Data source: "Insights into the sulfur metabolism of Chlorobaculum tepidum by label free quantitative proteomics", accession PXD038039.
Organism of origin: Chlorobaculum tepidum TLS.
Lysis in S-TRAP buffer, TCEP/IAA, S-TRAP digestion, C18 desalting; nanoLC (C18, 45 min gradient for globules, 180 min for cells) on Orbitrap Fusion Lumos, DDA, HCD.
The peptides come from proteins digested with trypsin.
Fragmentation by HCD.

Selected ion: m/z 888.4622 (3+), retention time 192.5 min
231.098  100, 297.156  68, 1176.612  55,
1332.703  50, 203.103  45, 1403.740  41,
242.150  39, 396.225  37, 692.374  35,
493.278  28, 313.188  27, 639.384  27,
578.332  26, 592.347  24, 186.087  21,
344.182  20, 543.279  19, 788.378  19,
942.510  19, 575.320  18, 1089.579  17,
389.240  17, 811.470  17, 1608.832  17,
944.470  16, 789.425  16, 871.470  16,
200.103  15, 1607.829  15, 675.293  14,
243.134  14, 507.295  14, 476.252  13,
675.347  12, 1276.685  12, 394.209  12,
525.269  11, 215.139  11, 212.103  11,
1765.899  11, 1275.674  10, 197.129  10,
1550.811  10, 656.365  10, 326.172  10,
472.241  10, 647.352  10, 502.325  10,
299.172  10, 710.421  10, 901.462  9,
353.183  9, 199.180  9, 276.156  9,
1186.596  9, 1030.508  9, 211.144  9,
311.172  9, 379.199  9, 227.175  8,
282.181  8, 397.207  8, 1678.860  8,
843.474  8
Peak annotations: [(276.16, "y2 +EK"), (389.24, "y3 +I"), (502.33, "y4 +I"), (639.38, "y5 +H"), (710.42, "y6 +A"), (811.47, "y7 +T"), (942.51, "y8 +M"), (1089.58, "y9 +F"), (1176.61, "y10 +S"), (1275.67, "y11 +V"), (1332.70, "y12 +G"), (1403.74, "y13 +A"), (1550.81, "y14 +F"), (1607.83, "y15 +G"), (1678.86, "y16 +A"), (1765.90, "y17 +S"), (231.10, "b2 +TE"), (344.18, "b3 +L"), (472.24, "b4 +Q"), (543.28, "b5 +A"), (656.37, "b6 +L"), (326.17, "b3-H2O"), (525.27, "b5-H2O"), (203.10, "a2"), (199.18, "internal LL-CO"), (200.10, "internal QA"), (215.14, "internal EL-CO"), (227.18, "internal LL"), (242.15, "internal LQ"), (243.13, "internal EL"), (313.19, "internal LQA"), (493.28, "internal HIIE"), (1276.69, "y11 iso1"), (1608.83, "y15 iso1")]
Suggested sequence: TELQALLESAGFAGVSFMTAHIIEK
Est. probability: 99%
Mods: none; Elemental formula: C120H191N29O37S; Explained intensity: 60%; Bonds covered: 21 of 24; Protein match: Methyltransferase, putative (CT0890, Q8KE04); Location: 173-197; Protein's organism: Chlorobaculum tepidum